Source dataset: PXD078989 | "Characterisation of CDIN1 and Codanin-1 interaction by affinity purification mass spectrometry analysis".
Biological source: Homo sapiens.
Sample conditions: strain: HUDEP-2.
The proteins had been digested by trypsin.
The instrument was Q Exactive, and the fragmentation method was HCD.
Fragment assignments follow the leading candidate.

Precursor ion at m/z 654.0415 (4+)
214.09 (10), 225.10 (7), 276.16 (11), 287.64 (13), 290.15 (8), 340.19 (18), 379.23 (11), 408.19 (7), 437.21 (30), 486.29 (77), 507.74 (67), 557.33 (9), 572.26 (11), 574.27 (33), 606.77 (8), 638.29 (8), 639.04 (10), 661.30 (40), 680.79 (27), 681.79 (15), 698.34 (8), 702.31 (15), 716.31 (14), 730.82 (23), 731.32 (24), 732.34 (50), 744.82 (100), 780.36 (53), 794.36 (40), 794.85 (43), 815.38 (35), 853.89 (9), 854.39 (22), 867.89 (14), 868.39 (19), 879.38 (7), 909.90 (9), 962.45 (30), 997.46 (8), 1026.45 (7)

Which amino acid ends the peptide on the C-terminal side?
Residue: arginine (R).

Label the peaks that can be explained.
SH internal 225.10 | y(4)++ 287.64 | y(2)+ 290.15 | y(3)+ 437.21 | b(8)++ 507.74 | b(9)++ 572.26 | y(4)+ 574.27 | y(5)+ 661.30 | b(11)++ 680.79 | b(5)-NH3+ 698.34 | b(12)++ 716.31 | y(6)+ 732.34 | b(13)++ 744.82 | b(14)++ 794.36 | b(14)++ 13C 794.85 | y(7)-CH4SO+ 815.38 | b(15)++ 867.89 | b(15)++ 13C 868.39 | y(7)+ 879.38 | y(8)-CH4SO+ 962.45 | b(8)-NH3+ 997.46 | y(8)+ 1026.45

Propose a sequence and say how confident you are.
LRREC[Carbamidomethyl]PSDEC[Carbamidomethyl]GAGVFM[Oxidation]ASHFDR
How sure: 0.99

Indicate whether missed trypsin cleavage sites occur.
2 altogether: after R2 and R3.

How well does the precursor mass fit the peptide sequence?
That is an error of +1.9 ppm, since the calculated m/z is 654.0402.